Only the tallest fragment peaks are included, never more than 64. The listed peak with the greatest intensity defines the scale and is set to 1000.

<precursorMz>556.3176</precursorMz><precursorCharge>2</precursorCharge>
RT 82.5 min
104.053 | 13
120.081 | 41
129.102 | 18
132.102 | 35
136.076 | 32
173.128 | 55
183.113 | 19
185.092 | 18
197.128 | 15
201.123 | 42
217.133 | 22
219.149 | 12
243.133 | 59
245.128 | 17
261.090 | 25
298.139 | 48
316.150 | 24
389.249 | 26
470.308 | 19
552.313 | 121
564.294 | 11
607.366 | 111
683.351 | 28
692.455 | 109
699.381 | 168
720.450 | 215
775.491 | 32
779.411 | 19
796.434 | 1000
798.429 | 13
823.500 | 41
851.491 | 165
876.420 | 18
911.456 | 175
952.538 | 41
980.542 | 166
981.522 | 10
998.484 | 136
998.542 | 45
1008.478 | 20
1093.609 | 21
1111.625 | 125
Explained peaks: y1 132.102 | y6 798.429 | y8 998.542 | b2 201.123 | b4 470.308 | b5 607.366 | b6 720.450 | b7 851.491 | b8 980.542 | y2-H2O 243.133 | y8-NH3 981.522 | b2-H2O 183.113 | a2 173.128 | a6 692.455 | a7 823.500 | a8 952.538 | prec 1111.625 | immonium M 104.053
Top candidate: LSIRHLMEL
Estimated probability: 0.99
Modifications: none
Monoisotopic mass: 1110.6219 Da
Explained intensity: 39%
Protein: ATP-dependent DNA/RNA helicase DHX36 (DHX36, Q9H2U1)
Position in protein: 669-677
Likely co-fragmented peptide: LSDPFYRTL (2+, m/z 556.29): b3 316.150 | y3 389.249 | y4 552.313 | y5 699.381 | y6 796.434 | y7 911.456

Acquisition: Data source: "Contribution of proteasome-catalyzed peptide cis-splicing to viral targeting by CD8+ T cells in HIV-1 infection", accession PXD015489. The biological source of the sample is Homo sapiens. Conditions of this sample: strain: CD4.221 HLA-C*03:03 transfectant; material: B cell line cells; treatment: HIV-1 NL4-3 infection; extract: HLA class I-bound peptides (W6/32 immunoprecipitation). Protease: none. Data were collected on Orbitrap Fusion Lumos.